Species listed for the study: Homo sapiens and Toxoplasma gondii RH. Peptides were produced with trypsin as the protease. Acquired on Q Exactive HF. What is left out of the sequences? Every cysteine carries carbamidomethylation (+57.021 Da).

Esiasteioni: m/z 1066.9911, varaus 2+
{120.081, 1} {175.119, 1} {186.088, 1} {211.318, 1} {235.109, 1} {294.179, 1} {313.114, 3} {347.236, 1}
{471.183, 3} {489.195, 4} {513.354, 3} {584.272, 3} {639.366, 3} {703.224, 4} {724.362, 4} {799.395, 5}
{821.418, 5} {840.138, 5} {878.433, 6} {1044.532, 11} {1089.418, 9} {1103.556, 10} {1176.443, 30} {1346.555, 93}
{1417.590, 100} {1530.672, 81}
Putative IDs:
#1 LSVSESSHTESDSSPPMTVR (outside chance, 30%)
#2 QGAPGQHSGFEYSRSGNPTR (outside chance, 5%)
Different peptides fit this precursor.
Identified fragments for the first candidate:
175.119	y1+
1346.555	b13+
1530.672	b15+